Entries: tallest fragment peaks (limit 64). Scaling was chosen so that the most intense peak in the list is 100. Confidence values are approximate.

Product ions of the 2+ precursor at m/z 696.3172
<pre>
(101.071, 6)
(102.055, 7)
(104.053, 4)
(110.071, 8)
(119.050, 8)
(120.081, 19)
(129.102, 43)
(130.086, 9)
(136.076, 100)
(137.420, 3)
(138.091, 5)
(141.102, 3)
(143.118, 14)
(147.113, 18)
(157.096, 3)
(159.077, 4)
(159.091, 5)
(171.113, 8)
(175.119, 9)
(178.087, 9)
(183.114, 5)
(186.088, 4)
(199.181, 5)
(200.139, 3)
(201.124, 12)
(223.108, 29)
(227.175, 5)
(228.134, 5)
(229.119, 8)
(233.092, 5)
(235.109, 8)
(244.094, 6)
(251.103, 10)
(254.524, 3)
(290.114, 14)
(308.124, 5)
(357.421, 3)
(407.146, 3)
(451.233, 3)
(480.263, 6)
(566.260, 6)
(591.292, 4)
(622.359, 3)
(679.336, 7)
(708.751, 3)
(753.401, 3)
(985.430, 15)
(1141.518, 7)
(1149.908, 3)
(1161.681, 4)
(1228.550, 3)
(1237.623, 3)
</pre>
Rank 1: YSGVDFDQWFK (prob. 99%)
Theoretical neutral mass: 1390.6194 Da
Protein match: Putative carbonic anhydrase YtiB (ytiB, O34872)
Location: 128-138
Protein's organism: Bacillus subtilis
Residues whose order the peaks leave open: D5-Q8, W9-F10
Peaks accounted for: imm. Y at 136.08, y1-H2O at 129.10, a2 at 223.11, imm. F at 120.08, y1 at 147.11, y7 at 985.43, b3-H2O at 290.11, b2 at 251.10, y1-NH3 at 130.09, y9 at 1141.52, y3 at 480.26, int. DQ at 244.09, imm. Q at 101.07, imm. W at 159.09, b2-H2O at 233.09, b3 at 308.12, y4-NH3 at 591.29, y10 at 1228.55, int. GV at 157.10

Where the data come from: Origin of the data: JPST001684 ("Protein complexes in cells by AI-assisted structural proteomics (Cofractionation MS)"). Biological source: Bacillus subtilis subsp. subtilis str. 168. Conditions of this sample: strain: 168. The protein sample was treated with trypsin for digestion. Spectra were acquired on Q Exactive.